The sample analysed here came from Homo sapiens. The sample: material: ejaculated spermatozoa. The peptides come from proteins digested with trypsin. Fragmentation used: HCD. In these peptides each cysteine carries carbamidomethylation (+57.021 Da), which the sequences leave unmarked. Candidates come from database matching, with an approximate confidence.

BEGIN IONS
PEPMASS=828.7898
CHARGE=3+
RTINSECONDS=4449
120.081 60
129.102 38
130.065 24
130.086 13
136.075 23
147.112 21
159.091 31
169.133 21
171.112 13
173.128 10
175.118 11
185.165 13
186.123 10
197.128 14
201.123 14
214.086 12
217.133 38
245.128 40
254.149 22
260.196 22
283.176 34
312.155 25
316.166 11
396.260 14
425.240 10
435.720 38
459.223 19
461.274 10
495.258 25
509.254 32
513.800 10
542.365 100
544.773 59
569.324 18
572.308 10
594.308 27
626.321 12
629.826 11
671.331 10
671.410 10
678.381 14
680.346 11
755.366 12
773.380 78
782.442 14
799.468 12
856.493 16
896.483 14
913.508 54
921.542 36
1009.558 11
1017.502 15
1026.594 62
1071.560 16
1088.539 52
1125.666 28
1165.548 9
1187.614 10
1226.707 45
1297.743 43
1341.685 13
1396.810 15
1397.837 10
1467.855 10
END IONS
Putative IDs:
- PFVDLSNPFAVATVLNQEPGKLK - 0.60
- FPVDLSNPFAVATVLNQEPGKLK - 0.10
The peaks leave doubt about the order of one residue pair.
Neutral mass: 2483.348 Da
Fragment matches, assuming the first:
120.081 → F immonium
129.102 → y1-H2O
130.086 → y1-NH3
147.112 → y1
171.112 → int AV
173.128 → int LS-CO
186.123 → int GK
201.123 → int LS
217.133 → a2
245.128 → b2
260.196 → y2
283.176 → int PGK
316.166 → int PFA
396.260 → int PGKL
459.223 → b4
513.800 → y9^2
542.365 → y5
572.308 → b5
671.410 → y6
755.366 → b7-H2O
773.380 → b7
782.442 → y7-NH3
799.468 → y7
856.493 → y16^2
896.483 → y8-NH3
913.508 → y8
1009.558 → y9-NH3
1017.502 → b9
1026.594 → y9
1088.539 → b10
1125.666 → y10
1187.614 → b11
1226.707 → y11
1297.743 → y12
1341.685 → b13-H2O
1396.810 → y13
1467.855 → y14